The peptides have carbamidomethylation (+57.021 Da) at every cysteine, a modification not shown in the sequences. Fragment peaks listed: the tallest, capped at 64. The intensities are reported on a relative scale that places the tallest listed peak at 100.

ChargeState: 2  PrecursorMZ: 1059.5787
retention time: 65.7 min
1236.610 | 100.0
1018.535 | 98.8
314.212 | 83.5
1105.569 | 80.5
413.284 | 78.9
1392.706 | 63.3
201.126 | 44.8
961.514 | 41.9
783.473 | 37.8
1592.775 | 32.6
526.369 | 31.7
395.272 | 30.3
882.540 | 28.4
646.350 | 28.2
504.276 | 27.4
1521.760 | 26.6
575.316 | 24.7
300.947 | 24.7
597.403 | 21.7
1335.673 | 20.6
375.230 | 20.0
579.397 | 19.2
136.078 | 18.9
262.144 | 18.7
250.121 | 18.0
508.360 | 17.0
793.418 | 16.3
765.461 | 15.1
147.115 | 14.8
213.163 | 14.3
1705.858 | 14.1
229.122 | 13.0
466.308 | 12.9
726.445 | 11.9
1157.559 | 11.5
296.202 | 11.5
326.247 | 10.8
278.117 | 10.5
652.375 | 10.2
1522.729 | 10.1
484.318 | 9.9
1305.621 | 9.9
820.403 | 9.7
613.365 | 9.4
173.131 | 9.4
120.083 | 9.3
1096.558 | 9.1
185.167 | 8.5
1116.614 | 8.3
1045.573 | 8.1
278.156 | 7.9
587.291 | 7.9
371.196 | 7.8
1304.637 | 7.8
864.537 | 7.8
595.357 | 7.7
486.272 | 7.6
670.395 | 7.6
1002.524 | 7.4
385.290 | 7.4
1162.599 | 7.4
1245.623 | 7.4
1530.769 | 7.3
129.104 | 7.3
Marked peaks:
  147.115 y1
  262.144 y2
  375.230 y3
  504.276 y4
  575.316 y5
  646.350 y6
  793.418 y7
  961.514 y9
  1018.535 y10
  1105.569 y11
  1236.610 y12
  1335.673 y13
  1392.706 y14
  1521.760 y15
  1592.775 y16
  1705.858 y17
  201.126 b2
  314.212 b3
  413.284 b4
  526.369 b5
  597.403 b6
  726.445 b7
  783.473 b8
  882.540 b9
  129.104 y1-H2O
  296.202 b3-H2O
  395.272 b4-H2O
  508.360 b5-H2O
  579.397 b6-H2O
  765.461 b8-H2O
  864.537 b9-H2O
  173.131 a2
  185.167 IV-CO internal
  213.163 IV internal
  229.122 LD internal
  326.247 IIV internal
  371.196 LAEG internal
  587.291 PAFAAE internal
  120.083 imm(F)
Leading candidate: SIIVLAEGVMSGPAFAAELDK
Match probability: 99%
Chemical formula: C95H156N22O30S
Error: +16.5 ppm
Explained intensity: 82%
Bonds covered: 18 of 20
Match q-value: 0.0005
From protein: ATP-dependent 6-phosphofructokinase (pfkA, A0A1D2KC71)
Residues: 216-236
Neutral mass: 2117.143 Da
Termini: one end was not made by the enzyme
Residues whose order the peaks leave open: S1-I2, P13-A14

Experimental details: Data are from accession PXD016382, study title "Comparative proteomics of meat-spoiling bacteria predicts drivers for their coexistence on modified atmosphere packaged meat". Sample conditions: material: bacterial cells; medium: meat simulation medium; time: exponential growth phase. The protease here was trypsin. Fragment spectra were generated by HCD and measured on Q Exactive HF-X.